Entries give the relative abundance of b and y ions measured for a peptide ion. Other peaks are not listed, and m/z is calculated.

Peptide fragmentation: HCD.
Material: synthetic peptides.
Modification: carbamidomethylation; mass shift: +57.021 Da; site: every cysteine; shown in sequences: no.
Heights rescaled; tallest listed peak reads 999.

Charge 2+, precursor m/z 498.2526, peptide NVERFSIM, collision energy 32
150.0583	569	y1
214.1186	110	b2
263.1424	80	y2
499.2623	90	b4
646.3307	60	b5
653.3439	140	y5
733.3628	669	b6
782.3865	999	y6
846.4468	270	b7
881.4550	120	y7

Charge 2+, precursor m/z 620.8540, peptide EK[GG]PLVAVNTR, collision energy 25
372.1878	220	b2
390.2096	30	y3
435.2638	70	y8++
489.2780	30	y4
556.3328	20	y9++
560.3151	160	y5
659.3835	80	y6
681.3930	10	b5
772.4676	20	y7
869.5203	999	y8

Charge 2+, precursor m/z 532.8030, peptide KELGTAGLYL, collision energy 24
132.1019	240	y1
295.1652	639	y2
329.1819	10	b7++
371.2289	40	b3
385.7240	50	b8++
408.2493	10	y3
465.2708	10	y4
467.2556	70	b9++
529.2980	30	b5
536.3079	20	y5
600.3351	50	b6
657.3566	100	b7
694.3770	20	y7
770.4407	999	b8
807.4611	20	y8
933.5040	410	b9

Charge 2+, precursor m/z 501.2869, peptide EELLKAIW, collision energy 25
205.0972	999	y1
259.0925	200	b2
315.7023	10	y5++
318.1812	100	y2
372.1765	60	b3
372.2444	120	y6++
389.2183	20	y3
485.2606	20	b4
517.3133	430	y4
613.3555	20	b5
630.3973	340	y5
684.3926	90	b6
743.4814	310	y6
797.4767	280	b7
872.5240	20	y7

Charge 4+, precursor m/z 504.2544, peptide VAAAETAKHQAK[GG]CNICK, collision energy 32
147.1128	230	y1
171.1128	519	b2
242.1499	70	b3
307.1435	500	y2
420.2275	110	y3
491.2467	40	y11+++
504.2671	320	b10++
524.9293	100	y12+++
534.2704	110	y4
567.9435	210	y13+++
568.2710	150	y8++
591.6226	569	y14+++
615.3016	669	y15+++
636.8004	300	y9++
638.9806	539	y16+++
694.3011	280	y5
700.8479	270	y10++
736.3665	330	y11++
786.8903	999	y12++
851.4116	769	y13++
886.9302	779	y14++
922.4487	80	y15++
936.4390	150	y6
1007.4761	170	y7
1135.5347	100	y8
1272.5936	100	y9

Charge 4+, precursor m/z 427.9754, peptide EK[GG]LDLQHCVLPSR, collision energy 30
175.1190	200	y1
180.1055	70	y3++
243.1396	20	b3++
262.1510	70	y2
359.2037	999	y3
372.1878	50	b2
434.7265	50	y7++
472.2878	60	y4
485.2718	30	b3
489.7538	80	b7++
498.7558	20	y8++
555.2979	20	y9++
569.7691	60	b8++
600.2988	20	b4
612.8113	40	y10++
619.3033	30	b9++
669.3533	10	y11++
731.3868	50	y6
841.4414	10	b6
868.4458	20	y7

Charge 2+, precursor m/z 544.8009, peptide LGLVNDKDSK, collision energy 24
147.1128	150	y1
171.1128	80	b2
234.1448	949	y2
284.1969	250	b3
383.2653	70	b4
403.2061	80	y7++
459.7482	320	y8++
477.2667	130	y4
488.2589	559	y9++
592.2937	80	y5
612.3351	90	b6
706.3366	470	y6
805.4050	380	y7
855.4570	999	b8
918.4891	90	y8
942.4891	110	b9
975.5106	140	y9

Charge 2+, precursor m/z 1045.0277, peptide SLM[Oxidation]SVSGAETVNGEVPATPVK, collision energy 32
147.1128	60	y1
201.1234	60	b2
246.1812	20	y2
343.2340	430	y3
348.1588	140	b3
435.1908	110	b4
444.2816	120	y4
515.3188	20	y5
534.2592	40	b5
612.3715	999	y6
621.2913	20	b6
711.4399	150	y7
749.3498	20	b8
878.3924	10	b9
897.5040	100	y9
1011.5469	160	y10
1110.6154	80	y11
1211.6631	120	y12
1340.7056	100	y13
1411.7427	50	y14
1468.7642	100	y15
1555.7963	260	y16
1654.8646	20	y17
1741.8967	30	y18

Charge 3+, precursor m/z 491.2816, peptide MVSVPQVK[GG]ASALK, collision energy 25
147.1128	20	y1
231.1162	120	b2
318.1482	20	b3
366.2242	20	y6++
415.7584	20	y7++
417.2166	10	b4
418.2660	20	y4
489.3031	50	y5
528.3140	999	y9++
577.8482	50	y10++
621.3643	160	y11++
642.3279	20	b6
670.8984	90	y12++
731.4410	60	y6
830.5094	40	y7
1055.6207	80	y9

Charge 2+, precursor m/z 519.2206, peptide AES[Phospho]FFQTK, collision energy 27
147.1128	230	y1
201.0870	949	b2
248.1605	500	y2
262.1474	20	y4++
335.6816	20	y5++
368.0854	170	b3
376.2191	330	y3
483.7021	170	y7++
523.2875	899	y4
662.2222	10	b5
670.3559	529	y5
837.3542	999	y6
966.3969	40	y7

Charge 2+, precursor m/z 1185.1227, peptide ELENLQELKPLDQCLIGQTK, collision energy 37
147.1128	130	y1
243.1339	410	b2
248.1605	549	y2
372.1765	280	b3
376.2191	80	y3
433.2405	999	y4
486.2195	310	b4
546.3246	360	y5
599.3035	390	b5
659.4086	150	y6
819.4393	170	y7
856.4047	170	b7
947.4979	250	y8
969.4888	80	b8
1062.5248	110	y9
1097.5837	40	b9
1194.6365	30	b10
1272.6616	669	y11
1400.7566	170	y12
1513.8407	60	y13
1642.8833	40	y14

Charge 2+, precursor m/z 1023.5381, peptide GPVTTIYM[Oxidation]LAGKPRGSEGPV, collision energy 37
155.0815	987	b2
215.1390	337	y2
254.1499	530	b3
272.1605	108	y3
355.1976	385	b4
456.2453	180	b5
798.4105	927	y8
926.5054	205	y9
983.5269	915	y10
1054.5640	999	y11
1167.6481	795	y12
1314.6835	253	y13
1477.7468	169	y14